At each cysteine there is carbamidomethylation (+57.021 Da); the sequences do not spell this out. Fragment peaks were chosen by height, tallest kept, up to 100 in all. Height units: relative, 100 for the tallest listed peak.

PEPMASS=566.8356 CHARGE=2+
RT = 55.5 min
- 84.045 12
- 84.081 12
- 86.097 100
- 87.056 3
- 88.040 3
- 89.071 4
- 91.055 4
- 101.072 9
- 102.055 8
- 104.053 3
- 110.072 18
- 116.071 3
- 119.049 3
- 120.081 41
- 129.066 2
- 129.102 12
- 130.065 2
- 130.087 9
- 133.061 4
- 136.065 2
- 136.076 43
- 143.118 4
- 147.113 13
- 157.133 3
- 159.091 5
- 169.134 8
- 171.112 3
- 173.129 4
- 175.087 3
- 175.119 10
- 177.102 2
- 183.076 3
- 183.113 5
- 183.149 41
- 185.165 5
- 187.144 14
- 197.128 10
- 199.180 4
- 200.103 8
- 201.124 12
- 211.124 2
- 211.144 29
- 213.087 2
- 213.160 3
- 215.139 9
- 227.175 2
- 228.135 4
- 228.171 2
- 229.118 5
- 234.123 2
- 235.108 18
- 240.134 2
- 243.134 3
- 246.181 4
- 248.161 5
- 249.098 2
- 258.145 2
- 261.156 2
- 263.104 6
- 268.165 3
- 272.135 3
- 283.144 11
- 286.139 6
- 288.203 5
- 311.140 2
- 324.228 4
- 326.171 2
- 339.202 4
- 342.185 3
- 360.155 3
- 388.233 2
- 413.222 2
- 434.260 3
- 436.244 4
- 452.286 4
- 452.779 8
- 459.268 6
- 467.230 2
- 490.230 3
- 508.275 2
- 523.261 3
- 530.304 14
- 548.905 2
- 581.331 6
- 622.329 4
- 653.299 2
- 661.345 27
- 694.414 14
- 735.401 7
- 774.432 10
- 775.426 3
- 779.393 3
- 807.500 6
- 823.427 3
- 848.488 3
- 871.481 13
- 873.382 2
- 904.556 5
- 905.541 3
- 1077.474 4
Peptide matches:
  LDPIIFSVTK (99%)
PTMs: none; Molecular formula: C54H89N11O15; Calculated monoisotopic mass: 1131.6540 Da; Intensity explained: 34%; Bonds covered: 7 of 9; Neutral mass: 1131.657 Da; Residues the ladder does not order: L1-D2, S7-V8
Fragment annotation: imm(L/I) = 86.097 | imm(F) = 120.081 | y6 = 694.414 | y1 = 147.113 | y1-H2O = 129.102 | imm(K-NH3) = 84.081 | a2 = 201.124 | y1-NH3 = 130.087 | y8^2+ = 452.779 | y5 = 581.331 | y7 = 807.500 | y8 = 904.556 | y2 = 248.161 | b2 = 229.118 | int(PII) = 324.228 | y4 = 434.260 | imm(D) = 88.040 | b3 = 326.171
Probable co-eluting peptide: DFPLMAAVNR (2+), giving y1 = 175.119 | b2 = 263.104 | b3 = 360.155 | y3 = 388.233 | y4 = 459.268 | y5 = 530.304 | y6 = 661.345 | y7 = 774.432 | y8 = 871.481

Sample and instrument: The enzyme used for digestion was trypsin. MS2 fragmentation method: HCD.